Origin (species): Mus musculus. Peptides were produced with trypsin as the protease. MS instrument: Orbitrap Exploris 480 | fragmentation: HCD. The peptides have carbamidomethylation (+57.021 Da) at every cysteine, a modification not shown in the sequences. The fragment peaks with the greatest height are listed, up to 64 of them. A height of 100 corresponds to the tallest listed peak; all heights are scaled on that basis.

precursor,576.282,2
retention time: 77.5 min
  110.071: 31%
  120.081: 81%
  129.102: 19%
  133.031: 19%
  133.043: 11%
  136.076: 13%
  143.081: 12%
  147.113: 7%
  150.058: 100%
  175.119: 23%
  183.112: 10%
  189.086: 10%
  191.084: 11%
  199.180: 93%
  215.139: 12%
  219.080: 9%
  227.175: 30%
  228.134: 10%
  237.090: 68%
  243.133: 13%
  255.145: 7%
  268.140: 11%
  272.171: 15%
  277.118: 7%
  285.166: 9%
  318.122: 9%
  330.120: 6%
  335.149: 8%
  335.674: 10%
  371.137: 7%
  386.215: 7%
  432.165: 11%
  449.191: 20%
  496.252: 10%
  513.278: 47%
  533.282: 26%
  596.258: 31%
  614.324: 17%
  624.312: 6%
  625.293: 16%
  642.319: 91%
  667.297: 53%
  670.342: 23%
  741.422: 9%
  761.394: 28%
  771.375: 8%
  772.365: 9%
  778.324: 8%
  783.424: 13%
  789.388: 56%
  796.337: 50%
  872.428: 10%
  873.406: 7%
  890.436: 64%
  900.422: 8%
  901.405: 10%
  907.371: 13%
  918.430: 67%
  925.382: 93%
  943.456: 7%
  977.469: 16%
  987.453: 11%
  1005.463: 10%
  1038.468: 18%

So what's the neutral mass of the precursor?
1150.549 Da; that is (m/z − 1.00728) times 2.

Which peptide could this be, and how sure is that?
LLEEAFNCR (prob. 99%)

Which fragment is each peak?
y1 (175.12) | y2 (335.15) | y3 (449.19) | y4 (596.26) | y5 (667.30) | y6 (796.34) | y7 (925.38) | y8 (1038.47) | b2 (227.18) | y2-NH3 (318.12) | y3-NH3 (432.17) | y6-H2O (778.32) | y7-H2O (907.37) | a2 (199.18) | imm F (120.08) | imm C(cam) (133.04)

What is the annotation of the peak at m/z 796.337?
m/z 796.337 is y6: the last 6 residues (EAFNCR), charge 1+.

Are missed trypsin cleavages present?
None present.